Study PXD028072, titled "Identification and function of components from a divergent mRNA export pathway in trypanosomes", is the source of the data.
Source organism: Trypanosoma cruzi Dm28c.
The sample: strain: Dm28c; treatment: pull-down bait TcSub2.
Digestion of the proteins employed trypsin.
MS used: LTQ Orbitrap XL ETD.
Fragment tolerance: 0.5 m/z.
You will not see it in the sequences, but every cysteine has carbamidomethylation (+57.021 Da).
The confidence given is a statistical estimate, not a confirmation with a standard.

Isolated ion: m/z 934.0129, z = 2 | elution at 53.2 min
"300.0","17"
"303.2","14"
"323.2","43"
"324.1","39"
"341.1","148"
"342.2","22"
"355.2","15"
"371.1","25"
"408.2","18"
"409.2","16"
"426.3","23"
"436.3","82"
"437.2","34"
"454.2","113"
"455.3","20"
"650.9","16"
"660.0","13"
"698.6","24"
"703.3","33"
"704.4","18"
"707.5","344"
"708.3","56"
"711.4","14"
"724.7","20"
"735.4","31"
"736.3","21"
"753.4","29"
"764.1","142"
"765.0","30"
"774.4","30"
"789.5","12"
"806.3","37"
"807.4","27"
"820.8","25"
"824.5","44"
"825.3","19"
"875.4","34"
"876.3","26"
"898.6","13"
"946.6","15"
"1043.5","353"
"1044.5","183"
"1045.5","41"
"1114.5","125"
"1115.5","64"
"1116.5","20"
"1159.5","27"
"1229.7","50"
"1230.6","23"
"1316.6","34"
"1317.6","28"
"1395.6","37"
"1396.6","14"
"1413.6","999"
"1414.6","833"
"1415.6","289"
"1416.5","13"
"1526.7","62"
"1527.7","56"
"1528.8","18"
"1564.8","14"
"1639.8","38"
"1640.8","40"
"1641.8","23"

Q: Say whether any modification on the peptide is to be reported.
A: No, there is none to report.

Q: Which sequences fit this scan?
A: QVLLPSDAPATATAEVVGK, high

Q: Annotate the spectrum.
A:
303.2,y3
703.3,y7
774.4,y8
875.4,y9
1043.5,y11
1114.5,y12
1229.7,y13
1316.6,y14
1413.6,y15
707.5,y15^2+
1526.7,y16
764.1,y16^2+
1639.8,y17
341.1,b3
454.2,b4
753.4,b7
824.5,b8
1564.8,b16
1395.6,y15-18
323.2,b3-18
436.3,b4-18
735.4,b7-18
806.3,b8-18
426.3,a4
455.3,b4 iso1
704.4,y7 iso1
825.3,b8 iso1
1044.5,y11 iso1
1115.5,y12 iso1
1230.6,y13 iso1
1317.6,y14 iso1
1414.6,y15 iso1
1527.7,y16 iso1
1640.8,y17 iso1

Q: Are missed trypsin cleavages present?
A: There are none.

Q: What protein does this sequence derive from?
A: Trans-sialidase (TCDM_03085, V5DL56), residues 127 to 145.

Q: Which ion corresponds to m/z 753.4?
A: The signal at m/z 753.4 is annotated b7: the first 7 residues (QVLLPSD), charge 1+.

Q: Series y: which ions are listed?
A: y3, y7, y8, y9, y11, y12, y13, y14, y15, y16 and y17.